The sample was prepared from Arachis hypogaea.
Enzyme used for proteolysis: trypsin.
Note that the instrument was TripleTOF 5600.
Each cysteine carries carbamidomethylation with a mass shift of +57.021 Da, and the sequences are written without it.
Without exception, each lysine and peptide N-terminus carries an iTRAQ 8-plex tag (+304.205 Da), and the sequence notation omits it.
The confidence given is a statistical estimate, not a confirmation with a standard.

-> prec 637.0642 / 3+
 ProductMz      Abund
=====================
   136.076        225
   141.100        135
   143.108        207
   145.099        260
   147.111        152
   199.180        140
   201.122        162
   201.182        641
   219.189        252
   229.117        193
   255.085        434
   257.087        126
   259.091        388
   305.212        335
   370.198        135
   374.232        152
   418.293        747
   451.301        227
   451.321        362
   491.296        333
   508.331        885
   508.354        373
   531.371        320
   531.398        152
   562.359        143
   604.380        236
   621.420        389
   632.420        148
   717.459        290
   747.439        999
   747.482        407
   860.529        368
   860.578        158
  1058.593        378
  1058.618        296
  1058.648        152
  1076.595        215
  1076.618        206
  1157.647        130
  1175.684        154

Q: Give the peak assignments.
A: 305.212 (intact tag), 418.293 (b1), 451.321 (y1), 508.331 (y2), 531.371 (b2), 621.420 (y3), 632.420 (b3), 747.439 (b4), 860.529 (b5), 1058.593 (b7-H2O), 1076.618 (b7), 1157.647 (b8-H2O), 1175.684 (b8)

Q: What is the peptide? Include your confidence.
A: ILTDIESVLLGK, confident, 99%